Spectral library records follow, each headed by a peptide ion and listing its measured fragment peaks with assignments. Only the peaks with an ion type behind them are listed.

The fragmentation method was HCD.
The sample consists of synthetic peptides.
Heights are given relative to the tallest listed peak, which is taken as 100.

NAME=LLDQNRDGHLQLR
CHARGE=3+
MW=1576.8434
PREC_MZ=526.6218
175.119; 2 "y1"
199.181; 23 "a2"
227.175; 8 "b2"
333.706; 2 "y5++"
342.201; 2 "b3"
362.217; 12 "y6++"
412.891; 2 "y10+++"
416.261; 3 "y3"
451.232; 4 "y11+++"
488.927; 12 "y12+++"
497.785; 3 "y8++"
520.620; 6 "p-H2O+++"
520.950; 11 "p-NH3+++"
529.346; 7 "y4"
554.802; 4 "y9++"
581.801; 2 "b10++"
609.827; 1 "y10-H2O++"
610.322; 3 "y10-NH3++"
618.832; 13 "y10++"
645.835; 1 "b11++"
667.338; 3 "y11-H2O++"
667.833; 7 "y11-NH3++"
676.345; 100 "y11++"
724.378; 2 "y12-NH3++"
732.887; 36 "y12++"
855.432; 6 "b7"
Confidence in the match: confident

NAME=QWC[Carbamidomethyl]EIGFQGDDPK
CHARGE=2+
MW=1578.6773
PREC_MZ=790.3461
129.102; 3 "y1-H2O"
133.043; 7 "immonium C(cam)"
147.113; 3 "y1"
226.155; 7 "y2-H2O"
244.165; 89 "y2"
287.150; 23 "a2"
290.080; 22 "internal C[Carbamidomethyl]E"
297.135; 8 "b2-H2O"
298.117; 7 "b2-NH3"
315.145; 16 "b2"
359.193; 6 "y3"
403.165; 5 "internal C[Carbamidomethyl]EI"
416.141; 5 "internal QGDD"
457.165; 3 "b3-H2O"
458.149; 33 "b3-NH3"
475.176; 6 "b3"
531.240; 18 "y5"
586.208; 7 "b4-H2O"
587.192; 32 "b4-NH3"
604.218; 8 "b4"
624.272; 3 "y11-H2O++"
633.274; 5 "y11++"
642.274; 3 "y6-NH3"
659.299; 13 "y6"
699.291; 6 "b5-H2O"
700.279; 7 "b5-NH3"
717.303; 6 "b5"
726.315; 2 "y12++"
757.298; 7 "b6-NH3"
781.340; 100 "p-H2O++"
806.369; 13 "y7"
845.373; 2 "y8-H2O"
846.369; 2 "y8-NH3"
863.389; 88 "y8"
976.473; 28 "y9"
1087.513; 2 "y10-H2O"
1105.515; 18 "y10"
1265.546; 27 "y11"
1318.516; 34 "b11-H2O"
1336.528; 4 "b11"
Confidence in the match: confident

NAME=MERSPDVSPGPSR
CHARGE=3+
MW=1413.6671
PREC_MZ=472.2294
155.082; 9 "internal PG"
157.097; 5 "internal SP-CO"
175.119; 11 "y1"
185.093; 6 "internal SP"
213.087; 9 "internal PD"
257.143; 41 "y5++"
300.660; 6 "y6++"
358.654; 10 "b6++"
359.202; 14 "y3"
399.189; 7 "internal SPDV"
408.189; 7 "b7++"
416.225; 33 "y4"
451.706; 5 "b8++"
496.243; 6 "internal PDVSP"
504.222; 5 "b4"
513.278; 100 "y5"
600.310; 16 "y6"
642.316; 5 "y12++"
716.302; 60 "b6"
797.365; 13 "b7-H2O"
815.372; 21 "b7"
874.406; 5 "a8"
884.392; 5 "b8-H2O"
902.407; 13 "b8"
Confidence in the match: confident